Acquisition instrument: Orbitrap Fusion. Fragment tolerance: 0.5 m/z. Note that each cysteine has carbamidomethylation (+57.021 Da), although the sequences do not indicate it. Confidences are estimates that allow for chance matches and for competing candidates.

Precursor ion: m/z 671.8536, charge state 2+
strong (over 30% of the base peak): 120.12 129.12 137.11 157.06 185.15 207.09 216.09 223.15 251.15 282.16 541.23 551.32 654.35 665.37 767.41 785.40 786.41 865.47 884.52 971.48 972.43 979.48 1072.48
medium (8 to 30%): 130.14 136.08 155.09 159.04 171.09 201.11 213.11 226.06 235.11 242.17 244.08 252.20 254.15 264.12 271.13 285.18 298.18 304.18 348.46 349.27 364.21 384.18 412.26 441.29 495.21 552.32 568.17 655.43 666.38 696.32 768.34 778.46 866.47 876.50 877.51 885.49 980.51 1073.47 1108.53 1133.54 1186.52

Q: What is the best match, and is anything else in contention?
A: GVNTSVMLENLR(+10.01) [secure, 99%]

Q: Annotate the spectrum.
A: {"785.40": "y6", "185.15": "y1", "971.48": "y8", "884.52": "y7", "129.12": "a2", "654.35": "y5", "972.43": "y8 13C", "786.41": "y6 13C", "541.23": "y4", "157.06": "b2", "1072.48": "y9", "885.49": "y7 13C", "1186.52": "y10", "254.15": "b3-NH3", "1073.47": "y9 13C", "412.26": "y3", "655.43": "y5 13C", "298.18": "y2", "271.13": "b3"}

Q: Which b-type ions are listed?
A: b2 and b3.